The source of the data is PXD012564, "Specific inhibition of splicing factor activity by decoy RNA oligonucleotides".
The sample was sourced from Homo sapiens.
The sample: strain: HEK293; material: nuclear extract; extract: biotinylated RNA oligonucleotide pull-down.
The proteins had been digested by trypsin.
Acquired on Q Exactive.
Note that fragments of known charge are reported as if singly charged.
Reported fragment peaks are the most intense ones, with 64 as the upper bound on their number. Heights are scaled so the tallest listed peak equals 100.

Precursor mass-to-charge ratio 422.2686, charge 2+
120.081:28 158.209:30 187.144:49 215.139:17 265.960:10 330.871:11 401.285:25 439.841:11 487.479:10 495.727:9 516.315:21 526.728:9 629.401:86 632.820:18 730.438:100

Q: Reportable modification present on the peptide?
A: No, none to report.

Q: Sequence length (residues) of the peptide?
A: The peptide has 7 residues.

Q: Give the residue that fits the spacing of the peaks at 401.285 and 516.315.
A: The spacing comes out at 115.030. That corresponds to aspartate (D), residue mass 115.027.

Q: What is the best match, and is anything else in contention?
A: ITLDLIR (confident)

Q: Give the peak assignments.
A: 401.285 [y3], 516.315 [y4], 629.401 [y5], 730.438 [y6], 215.139 [b2], 187.144 [a2]

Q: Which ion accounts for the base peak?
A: That's y6 at m/z 730.438, in other words the last 6 residues (TLDLIR), charge 1+.

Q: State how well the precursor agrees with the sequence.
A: The computed m/z is 422.2686; the error is therefore +0.1 ppm.

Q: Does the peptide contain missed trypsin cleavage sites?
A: None present.